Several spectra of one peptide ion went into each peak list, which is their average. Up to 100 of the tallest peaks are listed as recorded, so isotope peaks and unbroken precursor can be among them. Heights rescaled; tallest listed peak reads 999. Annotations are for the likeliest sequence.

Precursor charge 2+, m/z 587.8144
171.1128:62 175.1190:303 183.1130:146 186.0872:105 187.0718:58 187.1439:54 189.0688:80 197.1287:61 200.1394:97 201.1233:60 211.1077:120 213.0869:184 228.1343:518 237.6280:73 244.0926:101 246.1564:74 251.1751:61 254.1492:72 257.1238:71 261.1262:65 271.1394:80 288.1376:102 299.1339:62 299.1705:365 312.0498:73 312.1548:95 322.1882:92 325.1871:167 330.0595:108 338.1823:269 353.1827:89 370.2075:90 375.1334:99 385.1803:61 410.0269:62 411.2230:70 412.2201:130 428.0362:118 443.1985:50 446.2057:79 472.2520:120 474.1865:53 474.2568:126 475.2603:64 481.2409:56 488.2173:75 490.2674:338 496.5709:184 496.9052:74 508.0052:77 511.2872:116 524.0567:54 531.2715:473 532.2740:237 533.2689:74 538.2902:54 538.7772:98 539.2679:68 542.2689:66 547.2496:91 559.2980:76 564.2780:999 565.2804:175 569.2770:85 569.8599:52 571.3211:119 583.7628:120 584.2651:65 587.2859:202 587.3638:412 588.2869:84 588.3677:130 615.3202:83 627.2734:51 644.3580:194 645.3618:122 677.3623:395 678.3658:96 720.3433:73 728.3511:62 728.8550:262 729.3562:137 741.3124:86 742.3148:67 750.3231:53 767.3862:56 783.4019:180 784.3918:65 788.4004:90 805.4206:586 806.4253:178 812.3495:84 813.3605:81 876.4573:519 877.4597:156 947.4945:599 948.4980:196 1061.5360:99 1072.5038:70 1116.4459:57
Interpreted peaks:
y1	175.1190
y2	338.1823
y4	564.2780
y5	677.3623
y6	805.4206
y7	876.4573
y8	947.4945
y9	1061.5360
y9++	531.2715
b2	228.1343
b3	299.1705
b4	370.2075
y4-NH3	547.2496
y6-NH3	788.4004
b2-NH3	211.1077
b4-NH3	353.1827
b5-NH3	481.2409
a2	200.1394
internal-NA	186.0872
internal-NAA	257.1238
internal-AAQ	271.1394
internal-NAAQ	385.1803
y4 isotope	565.2804
y5 isotope	678.3658
y6 isotope	806.4253
y7 isotope	877.4597
y8 isotope	948.4980
Leading candidate: LNAAQIPEYR (99%)
Mods: none | Cleavages seen: 8 of 9 | Organism: Escherichia coli

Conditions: The sample derives from Escherichia coli. How were the ions fragmented? By HCD.